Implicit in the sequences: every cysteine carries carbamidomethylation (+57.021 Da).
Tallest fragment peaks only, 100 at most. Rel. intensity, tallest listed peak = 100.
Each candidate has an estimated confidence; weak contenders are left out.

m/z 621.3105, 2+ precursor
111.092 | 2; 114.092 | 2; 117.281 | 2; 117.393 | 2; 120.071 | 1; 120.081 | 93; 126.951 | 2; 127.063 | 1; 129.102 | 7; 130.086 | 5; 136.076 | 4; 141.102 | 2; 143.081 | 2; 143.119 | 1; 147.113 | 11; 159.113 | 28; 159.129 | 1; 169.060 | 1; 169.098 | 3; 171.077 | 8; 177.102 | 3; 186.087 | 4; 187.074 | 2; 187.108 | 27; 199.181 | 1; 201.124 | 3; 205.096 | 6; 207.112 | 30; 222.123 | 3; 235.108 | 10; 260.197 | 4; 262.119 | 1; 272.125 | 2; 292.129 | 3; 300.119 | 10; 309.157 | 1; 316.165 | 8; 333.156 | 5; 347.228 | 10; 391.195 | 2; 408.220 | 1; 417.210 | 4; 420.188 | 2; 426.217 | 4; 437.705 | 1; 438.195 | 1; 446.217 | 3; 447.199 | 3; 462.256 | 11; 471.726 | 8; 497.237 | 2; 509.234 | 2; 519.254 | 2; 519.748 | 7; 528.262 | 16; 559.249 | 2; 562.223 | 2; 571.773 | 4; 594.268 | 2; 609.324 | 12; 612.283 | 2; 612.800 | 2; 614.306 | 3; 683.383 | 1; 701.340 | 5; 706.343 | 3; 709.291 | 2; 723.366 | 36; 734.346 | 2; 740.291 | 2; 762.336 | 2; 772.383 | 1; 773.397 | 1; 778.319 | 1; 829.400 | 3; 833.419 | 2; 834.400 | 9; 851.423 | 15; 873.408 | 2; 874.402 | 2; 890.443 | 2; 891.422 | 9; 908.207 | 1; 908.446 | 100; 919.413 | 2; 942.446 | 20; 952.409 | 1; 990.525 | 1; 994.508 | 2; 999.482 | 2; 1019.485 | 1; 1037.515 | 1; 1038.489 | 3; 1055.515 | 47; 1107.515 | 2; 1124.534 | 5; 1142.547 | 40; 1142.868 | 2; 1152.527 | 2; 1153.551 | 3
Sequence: VSFGQNFDSLK
Assignment confidence: confident
Molecular formula: C56H84N14O18
Matched intensity: 81%
Protein match: Collagen alpha-5(VI) chain (Col6a5, A0A0G2JTX7)
Residues: 622-632
Protein's organism: Rattus norvegicus
Ions assigned:
120.081 F immonium
129.102 y(1)-H2O+
130.086 y(1)-NH3+
147.113 y(1)+
159.113 a(2)+
169.098 b(2)-H2O+
177.102 int FG-CO
186.087 int GQ
187.108 b(2)+
201.124 int SL
205.096 int FG
207.112 int SF-CO
235.108 int SF
260.197 y(2)+
262.119 int NF
292.129 int SFG
316.165 b(3)-H2O+
333.156 int FGQ
347.228 y(3)+
391.195 b(4)+
417.210 y(7)-H2O++
420.188 int SFGQ
426.217 y(7)++
446.217 y(8)-NH3++
447.199 int FGQN
462.256 y(4)+
519.254 b(5)+
519.748 y(9)-NH3++
528.262 y(9)++
571.773 y(10)++
609.324 y(5)+
612.800 precursor-NH3++
706.343 y(6)-NH3+
723.366 y(6)+
833.419 y(7)-H2O+
834.400 y(7)-NH3+
851.423 y(7)+
890.443 y(8)-H2O+
891.422 y(8)-NH3+
908.446 y(8)+
1038.489 y(9)-NH3+
1055.515 y(9)+
1124.534 y(10)-H2O+
1142.547 y(10)+

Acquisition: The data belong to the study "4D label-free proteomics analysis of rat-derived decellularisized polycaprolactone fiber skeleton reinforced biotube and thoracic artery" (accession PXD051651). The biological material was derived from Rattus norvegicus. Recorded for this sample: material: decellularized polycaprolactone fiber reinforced biotube. Digestion of the proteins employed trypsin. How were the spectra acquired? On Orbitrap Fusion, using HCD.